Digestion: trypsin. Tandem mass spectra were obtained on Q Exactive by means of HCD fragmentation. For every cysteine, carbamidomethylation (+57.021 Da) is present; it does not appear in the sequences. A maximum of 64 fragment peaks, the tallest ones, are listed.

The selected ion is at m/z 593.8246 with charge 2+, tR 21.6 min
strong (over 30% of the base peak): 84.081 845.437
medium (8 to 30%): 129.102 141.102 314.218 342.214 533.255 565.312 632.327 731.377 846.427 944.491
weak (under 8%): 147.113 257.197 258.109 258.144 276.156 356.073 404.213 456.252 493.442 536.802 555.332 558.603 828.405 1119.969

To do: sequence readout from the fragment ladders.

Charge 2+ and m/z 593.8246 put the neutral mass of the precursor at 1185.635 Da.

The y ions, taken from the C-terminus, build up from water plus a proton (19.018):
y1 147.113: +128.095 = K
y2 276.156: +129.043 = E
y3 404.213: +128.057 = Q
y4 533.255: +129.042 = E
y5 632.327: +99.072 = V
y7 845.437: +213.110 = a gap that could be G + R, or N + V
y8 944.491: +99.054 = V
What remains between the final y ion and the whole peptide (MH+)? 242.15 = a gap that could be K + N

For the b series, read from the N-terminus and start from a proton (1.007):
b? 342.214: +341.207 = an unassigned stretch
b? 456.252: +114.038 = N
b? 555.332: +99.080 = V

Combined: <242.15>VNVVEQEK. These steps give only the mass of each gap.

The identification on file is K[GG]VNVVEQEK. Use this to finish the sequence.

Gap 242.15 -> K[GG] (242.138)
Peptide mass: 1185.635 Da (calculated).

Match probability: 99%
Assigned peaks: {"84.081": "imm K-NH3", "129.102": "y1-H2O", "147.113": "y1", "258.109": "int. EQ", "258.144": "y2-H2O", "276.156": "y2", "314.218": "a2", "342.214": "b2", "404.213": "y3", "456.252": "b3", "533.255": "y4", "555.332": "b4", "632.327": "y5", "828.405": "y7-NH3", "845.437": "y7", "944.491": "y8"}